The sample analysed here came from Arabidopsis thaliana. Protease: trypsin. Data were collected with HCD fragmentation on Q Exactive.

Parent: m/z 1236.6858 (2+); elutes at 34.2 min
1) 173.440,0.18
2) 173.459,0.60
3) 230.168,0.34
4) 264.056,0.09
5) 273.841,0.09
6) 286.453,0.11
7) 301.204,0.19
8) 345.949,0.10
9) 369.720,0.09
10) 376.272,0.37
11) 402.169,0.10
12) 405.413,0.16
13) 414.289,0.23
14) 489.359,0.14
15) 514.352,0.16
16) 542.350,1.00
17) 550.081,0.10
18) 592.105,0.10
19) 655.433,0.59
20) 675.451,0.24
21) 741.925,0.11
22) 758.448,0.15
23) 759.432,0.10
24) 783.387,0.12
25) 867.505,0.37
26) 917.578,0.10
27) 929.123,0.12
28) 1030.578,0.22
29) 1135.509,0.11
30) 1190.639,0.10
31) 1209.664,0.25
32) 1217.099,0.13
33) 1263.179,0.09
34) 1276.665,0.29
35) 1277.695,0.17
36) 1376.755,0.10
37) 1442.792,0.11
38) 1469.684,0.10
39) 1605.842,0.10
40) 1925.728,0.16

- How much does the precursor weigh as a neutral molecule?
  The neutral mass is 2471.357 Da, from (m/z − 1.00728) × 2.

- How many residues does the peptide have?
  It contains 18 residues.

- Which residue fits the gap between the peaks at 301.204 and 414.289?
  Between the peaks lies a gap of 113.085, matching leucine or isoleucine (L/I), for which the residue mass is 113.084.

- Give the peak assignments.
  - 376.272: y1
- 489.359: y2
- 675.451: y4
- 917.578: y6
- 1442.792: y11
- 1605.842: y12
- 301.204: b1
- 414.289: b2
- 542.350: b3
- 655.433: b4
- 867.505: b6
- 1030.578: b7
- 514.352: a3
- 230.168: cleaved tag

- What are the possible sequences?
  (tmt)-ALQLPDYPNANELESVLK(tmt)
Probability: 99%